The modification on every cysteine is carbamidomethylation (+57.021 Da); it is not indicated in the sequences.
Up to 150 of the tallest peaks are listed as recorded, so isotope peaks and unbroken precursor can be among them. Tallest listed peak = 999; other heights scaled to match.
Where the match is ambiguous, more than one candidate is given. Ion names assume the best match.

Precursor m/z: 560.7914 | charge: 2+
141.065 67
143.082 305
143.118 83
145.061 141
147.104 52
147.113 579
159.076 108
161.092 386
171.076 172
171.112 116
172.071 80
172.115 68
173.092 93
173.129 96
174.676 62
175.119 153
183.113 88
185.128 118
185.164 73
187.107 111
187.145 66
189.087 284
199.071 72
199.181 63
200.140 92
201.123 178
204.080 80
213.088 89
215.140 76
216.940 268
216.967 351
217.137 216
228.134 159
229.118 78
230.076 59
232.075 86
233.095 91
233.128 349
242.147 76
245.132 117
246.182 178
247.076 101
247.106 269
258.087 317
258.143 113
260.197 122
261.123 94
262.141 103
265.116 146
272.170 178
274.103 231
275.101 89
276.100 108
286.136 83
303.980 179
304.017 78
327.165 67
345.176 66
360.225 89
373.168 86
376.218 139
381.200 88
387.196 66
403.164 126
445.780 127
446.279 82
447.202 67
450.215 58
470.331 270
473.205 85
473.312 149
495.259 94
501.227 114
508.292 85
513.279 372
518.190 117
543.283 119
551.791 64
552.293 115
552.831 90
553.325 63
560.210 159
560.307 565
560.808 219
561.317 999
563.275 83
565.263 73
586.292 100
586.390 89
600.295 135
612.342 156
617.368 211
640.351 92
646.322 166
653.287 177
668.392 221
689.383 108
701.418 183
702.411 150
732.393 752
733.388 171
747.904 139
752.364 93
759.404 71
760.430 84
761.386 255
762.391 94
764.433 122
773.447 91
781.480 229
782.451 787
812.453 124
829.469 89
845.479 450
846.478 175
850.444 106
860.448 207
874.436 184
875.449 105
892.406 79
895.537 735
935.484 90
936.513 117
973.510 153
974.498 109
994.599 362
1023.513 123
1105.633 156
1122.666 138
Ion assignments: y1 +K = 147.113, y2 +L = 260.197, y4 +PL = 470.331, y5 +M[Oxidation] = 617.368, y6 +D = 732.393, y7 +I = 845.479, b2 +GS = 145.061, b3 +M = 276.100, y7-CH4SO = 781.480, b3-H2O = 258.087, precursor-H2O^2+ = 551.791, y7 M+1 = 846.478
First choice: GSMIDM[Oxidation]PLLK (confident)
Modified residues: oxidation on M6 | Molecular formula: C48H85N11O15S2 | Calculated monoisotopic mass: 1119.5668 Da | Precursor mass error: +1.3 ppm | Intensity explained: 16% | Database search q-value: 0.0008 | Protein's organism: Bos taurus | Order taken from the database: G1-S2, P7-L8

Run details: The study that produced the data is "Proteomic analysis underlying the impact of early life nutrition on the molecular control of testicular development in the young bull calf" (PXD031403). The sample is from Bos taurus. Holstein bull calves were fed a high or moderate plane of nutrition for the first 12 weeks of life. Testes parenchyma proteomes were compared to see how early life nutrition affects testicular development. Conditions of this sample: material: testes parenchyma. For digestion, trypsin was used. Recorded with HCD fragmentation (instrument: Q Exactive).